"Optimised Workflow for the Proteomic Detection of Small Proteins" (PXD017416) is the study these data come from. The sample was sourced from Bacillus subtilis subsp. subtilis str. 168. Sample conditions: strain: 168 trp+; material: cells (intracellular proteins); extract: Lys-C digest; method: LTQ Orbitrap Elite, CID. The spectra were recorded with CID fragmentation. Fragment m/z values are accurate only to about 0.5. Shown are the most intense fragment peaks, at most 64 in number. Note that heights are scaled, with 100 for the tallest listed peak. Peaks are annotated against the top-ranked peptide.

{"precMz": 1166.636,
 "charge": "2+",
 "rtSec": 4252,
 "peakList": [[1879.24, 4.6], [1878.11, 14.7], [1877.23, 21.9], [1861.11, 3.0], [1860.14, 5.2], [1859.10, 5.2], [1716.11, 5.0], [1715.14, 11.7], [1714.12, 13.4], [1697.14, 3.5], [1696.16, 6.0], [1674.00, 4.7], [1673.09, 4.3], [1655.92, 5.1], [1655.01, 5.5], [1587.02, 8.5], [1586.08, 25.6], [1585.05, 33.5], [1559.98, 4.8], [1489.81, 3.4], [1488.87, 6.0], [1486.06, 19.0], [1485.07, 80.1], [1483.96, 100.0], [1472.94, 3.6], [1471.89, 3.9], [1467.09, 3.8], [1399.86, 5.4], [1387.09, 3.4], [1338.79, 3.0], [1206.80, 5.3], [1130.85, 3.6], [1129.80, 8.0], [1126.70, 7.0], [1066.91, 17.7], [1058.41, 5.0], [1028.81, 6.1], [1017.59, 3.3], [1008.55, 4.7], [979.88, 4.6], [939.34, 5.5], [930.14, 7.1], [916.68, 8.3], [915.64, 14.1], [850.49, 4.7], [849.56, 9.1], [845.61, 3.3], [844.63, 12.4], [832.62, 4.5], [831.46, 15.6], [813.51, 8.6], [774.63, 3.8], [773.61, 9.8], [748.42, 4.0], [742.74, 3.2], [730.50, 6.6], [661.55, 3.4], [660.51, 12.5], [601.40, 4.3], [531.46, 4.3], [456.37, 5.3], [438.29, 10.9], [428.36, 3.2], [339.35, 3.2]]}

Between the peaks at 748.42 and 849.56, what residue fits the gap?
The gap equals 101.14 and corresponds to threonine (T), which has a residue mass of 101.05.

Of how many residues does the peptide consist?
The peptide is 22 residues long.

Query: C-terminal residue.
Lysine, K.

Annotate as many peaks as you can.
y5 531.46
y6 660.51
y7 773.61
y8 844.63
y9 915.64
y10 1028.81
y11 1129.80
y14 1483.96
y14^2+ 742.74
y15 1585.05
y16 1714.12
y17 1877.23
y17^2+ 939.34
y20^2+ 1066.91
b5 456.37
b7 748.42
b8 849.56
b14 1488.87
b15 1559.98
b16 1673.09
y16-H2O 1696.16
b4-H2O 339.35
b5-H2O 438.29
b6-H2O 601.40
b7-H2O 730.50
b8-H2O 831.46
b13-H2O 1399.86
b14-NH3 1471.89
b16-H2O 1655.01
a5 428.36
y6 iso1 661.55
y7 iso1 774.63
b8-H2O iso1 832.62
y8 iso1 845.61
b8 iso1 850.49
y9 iso1 916.68
y11 iso1 1130.85
b14-NH3 iso1 1472.94
y14 iso1 1485.07
b14 iso1 1489.81
y15 iso1 1586.08
b16 iso1 1674.00
y16-H2O iso1 1697.14
y16 iso1 1715.14
y17 iso1 1878.11

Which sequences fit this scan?
SIVGVYETPQETIAAIEGLLTK
How sure: 0.99

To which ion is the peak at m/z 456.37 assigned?
Assignment for m/z 456.37: b5, i.e. the first 5 residues (SIVGV), charge 1+.

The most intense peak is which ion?
At m/z 1483.96 the ion is y14, which denotes the last 14 residues (PQETIAAIEGLLTK), charge 1+.

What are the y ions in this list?
y5, y6, y7, y8, y9, y10, y11, y14, y15, y16, y17 and y20.